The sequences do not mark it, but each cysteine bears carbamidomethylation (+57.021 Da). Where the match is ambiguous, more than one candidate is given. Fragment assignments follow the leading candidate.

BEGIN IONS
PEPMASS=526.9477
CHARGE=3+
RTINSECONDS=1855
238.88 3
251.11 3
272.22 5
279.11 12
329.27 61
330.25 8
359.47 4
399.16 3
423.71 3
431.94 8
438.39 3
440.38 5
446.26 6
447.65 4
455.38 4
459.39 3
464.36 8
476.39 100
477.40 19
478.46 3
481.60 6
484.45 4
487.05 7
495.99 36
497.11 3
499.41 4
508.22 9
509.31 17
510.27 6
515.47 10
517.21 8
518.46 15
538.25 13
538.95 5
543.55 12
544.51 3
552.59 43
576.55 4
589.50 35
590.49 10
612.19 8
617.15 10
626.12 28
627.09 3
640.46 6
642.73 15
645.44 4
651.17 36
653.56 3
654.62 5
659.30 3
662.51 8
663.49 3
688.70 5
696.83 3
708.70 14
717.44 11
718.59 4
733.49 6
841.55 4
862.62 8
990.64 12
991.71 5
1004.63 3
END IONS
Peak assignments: 272.22 = y2 +PR | 329.27 = y3 +G | 476.39 = y4 +F | 589.50 = y5 +L | 717.44 = y6 +Q | 651.17 = y12++ | 708.70 = y13++ +D | 279.11 = b2 +YD | 464.36 = b4 +GK | 662.51 = b6 +VV | 733.49 = b7 +A | 862.62 = b8 +E | 431.94 = b8++ | 990.64 = b9 +Q | 495.99 = b9++ | 552.59 = b10++ +L | 626.12 = b11++ +F | 654.62 = b12++ +G | 446.26 = b4-H2O | 543.55 = b10-H2O++ | 617.15 = b11-H2O++ | 477.40 = y4 isotope | 590.49 = y5 isotope | 663.49 = b6 isotope | 718.59 = y6 isotope | 991.71 = b9 isotope
Leading candidate: YDGKVVAEQLFGPR
Conf.: 99%
Mods: none | Calculated mass: 1577.8202 Da | Bond coverage: 10 of 13 | Organism: Mus musculus | Residues whose order the peaks leave open: G3-K4, P13-R14

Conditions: Organism of origin: Mus musculus. Peptides were generated by digestion with trypsin. Note that the instrument was LTQ Orbitrap Velos. Low-resolution MS/MS; allow 0.5 m/z on fragment masses.